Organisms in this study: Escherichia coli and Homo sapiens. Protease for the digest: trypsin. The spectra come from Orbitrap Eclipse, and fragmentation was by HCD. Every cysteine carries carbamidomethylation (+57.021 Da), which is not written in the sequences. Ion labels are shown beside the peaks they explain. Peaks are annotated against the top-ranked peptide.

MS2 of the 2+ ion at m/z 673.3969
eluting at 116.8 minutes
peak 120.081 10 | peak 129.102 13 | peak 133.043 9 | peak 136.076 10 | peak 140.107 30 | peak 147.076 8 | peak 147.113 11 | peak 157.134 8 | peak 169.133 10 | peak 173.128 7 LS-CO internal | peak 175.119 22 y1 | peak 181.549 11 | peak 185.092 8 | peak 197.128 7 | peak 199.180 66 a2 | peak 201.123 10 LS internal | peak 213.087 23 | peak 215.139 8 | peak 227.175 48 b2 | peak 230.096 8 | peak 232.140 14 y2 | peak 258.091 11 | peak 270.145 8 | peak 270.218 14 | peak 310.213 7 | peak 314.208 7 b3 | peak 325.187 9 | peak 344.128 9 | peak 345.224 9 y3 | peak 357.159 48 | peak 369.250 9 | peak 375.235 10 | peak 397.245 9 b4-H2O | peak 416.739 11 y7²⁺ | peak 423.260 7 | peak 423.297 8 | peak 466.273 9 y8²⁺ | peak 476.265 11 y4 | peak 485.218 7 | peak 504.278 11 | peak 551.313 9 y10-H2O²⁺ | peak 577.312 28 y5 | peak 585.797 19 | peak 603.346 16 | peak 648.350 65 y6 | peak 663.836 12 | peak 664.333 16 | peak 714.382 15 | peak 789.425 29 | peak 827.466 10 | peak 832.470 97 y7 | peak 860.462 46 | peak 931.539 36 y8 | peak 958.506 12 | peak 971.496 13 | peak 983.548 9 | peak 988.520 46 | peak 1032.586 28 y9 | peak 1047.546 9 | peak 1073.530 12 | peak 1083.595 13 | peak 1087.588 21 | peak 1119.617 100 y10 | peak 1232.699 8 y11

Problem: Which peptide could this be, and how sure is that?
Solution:
1. ILSTVK(prop)ATMLGR | good, 90%

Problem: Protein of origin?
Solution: Vinculin (VCL, P18206, Homo sapiens), residues 1065 to 1076.